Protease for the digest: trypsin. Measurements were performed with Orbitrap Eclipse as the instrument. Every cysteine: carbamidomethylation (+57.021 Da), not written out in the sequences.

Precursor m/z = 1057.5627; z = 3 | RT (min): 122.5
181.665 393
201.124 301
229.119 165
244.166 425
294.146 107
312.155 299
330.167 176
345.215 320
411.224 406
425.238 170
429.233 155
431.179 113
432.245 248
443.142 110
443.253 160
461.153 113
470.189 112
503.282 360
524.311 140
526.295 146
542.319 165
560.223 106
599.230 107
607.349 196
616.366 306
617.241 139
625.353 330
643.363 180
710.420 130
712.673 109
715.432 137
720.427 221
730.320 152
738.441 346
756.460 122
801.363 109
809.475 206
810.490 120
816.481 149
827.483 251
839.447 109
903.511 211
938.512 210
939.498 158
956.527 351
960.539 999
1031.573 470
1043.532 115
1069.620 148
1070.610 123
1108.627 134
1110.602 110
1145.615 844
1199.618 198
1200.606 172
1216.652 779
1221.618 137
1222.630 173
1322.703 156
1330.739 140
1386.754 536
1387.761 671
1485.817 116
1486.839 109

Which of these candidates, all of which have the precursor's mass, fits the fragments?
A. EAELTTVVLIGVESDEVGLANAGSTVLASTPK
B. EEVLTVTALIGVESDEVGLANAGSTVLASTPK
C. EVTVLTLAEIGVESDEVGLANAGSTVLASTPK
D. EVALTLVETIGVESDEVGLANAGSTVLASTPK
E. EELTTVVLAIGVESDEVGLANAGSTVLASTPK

Best fit: C
The counts of b and y ions that match are 16 for A, 16 for B, 23 for C, 17 for D and 16 for E.

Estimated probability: 0.99
Assignments: 960.539 -> y10+, 1145.615 -> y12+, 1216.652 -> y13+, 1387.761 -> y15+ iso1, 1386.754 -> y15+, 1031.573 -> y11+, 244.166 -> y2+, 411.224 -> b4-H2O+, 503.282 -> y5+, 956.527 -> b9+, 738.441 -> b7-H2O+, 625.353 -> b6-H2O+, 345.215 -> y3+, 616.366 -> y6+, 201.124 -> a2+, 312.155 -> b3-H2O+, 827.483 -> b8+, 432.245 -> y4+, 903.511 -> y9+, 938.512 -> b9-H2O+, 809.475 -> b8-H2O+, 1199.618 -> y13-NH3+, 643.363 -> b6+, 330.167 -> b3+, 229.119 -> b2+, 542.319 -> b5+, 443.253 -> y9-H2O++, 429.233 -> b4+, 816.481 -> y8+, 1069.620 -> b10+, 524.311 -> b5-H2O+, 715.432 -> y7+, 1108.627 -> b11-H2O+, 756.460 -> b7+, 1485.817 -> y16+, 431.179 -> internal VESD, 461.153 -> internal ESDE